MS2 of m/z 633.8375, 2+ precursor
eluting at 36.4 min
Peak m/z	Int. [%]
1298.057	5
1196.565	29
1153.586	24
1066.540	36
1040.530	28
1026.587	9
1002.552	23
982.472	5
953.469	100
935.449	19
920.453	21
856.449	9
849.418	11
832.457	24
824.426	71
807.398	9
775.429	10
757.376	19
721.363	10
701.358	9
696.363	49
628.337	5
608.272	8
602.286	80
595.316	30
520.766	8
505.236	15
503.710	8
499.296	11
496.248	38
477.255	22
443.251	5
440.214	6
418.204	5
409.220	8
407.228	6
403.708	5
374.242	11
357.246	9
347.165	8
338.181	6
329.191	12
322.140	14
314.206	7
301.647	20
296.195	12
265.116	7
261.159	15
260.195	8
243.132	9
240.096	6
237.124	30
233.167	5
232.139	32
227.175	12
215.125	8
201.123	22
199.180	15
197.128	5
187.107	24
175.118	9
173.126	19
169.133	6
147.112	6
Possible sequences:
  LSIEQTVSAYR | near certain, 99%
Modifications: none | Calculated mass: 1265.6616 Da | Precursor error: -0.9 ppm | Share of listed intensity explained: 46% | Bond coverage: 10 of 10 | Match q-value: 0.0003 | Precursor neutral mass: 1265.660 Da | Stretches of unproven order: none
Marked peaks: y1 175.118; y2 338.181; y3 409.220; y4 496.248; y5 595.316; y6 696.363; y7 824.426; y8 953.469; y9 1066.540; y10 1153.586; b2 201.123; b3 314.206; b4 443.251; y7-NH3 807.398; y7-H2O++ 403.708; y8-H2O 935.449; b3-H2O 296.195; a2 173.126; int(VS) 187.107; int(IE) 243.132; int(SAY) 322.140
Probable co-eluting peptide: LLSPVEEGLPGR (2+, m/z 633.86): b2 227.175; y2 232.139; y3 329.191; y5 499.296; y6 628.337; y7 757.376; y8 856.449; y10 1040.530

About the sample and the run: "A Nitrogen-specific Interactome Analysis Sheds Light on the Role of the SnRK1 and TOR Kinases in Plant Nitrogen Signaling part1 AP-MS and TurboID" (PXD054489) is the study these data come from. Sample from Arabidopsis thaliana. AP-MS: IgG magnetic bead purification of GSrhino baits, on-bead Trypsin/Lys-C digest. PL-MS: TurboID biotinylation, streptavidin enrichment under denaturing conditions, on-bead digest plus acid elution. Nano-LC on 50 cm µPAC C18 column, Q Exactive DDA top5, positive mode. Experimental condition: strain: PSB-D cell culture; material: cell suspension culture cells. The protein sample was treated with trypsin for digestion. The instrument was Q Exactive.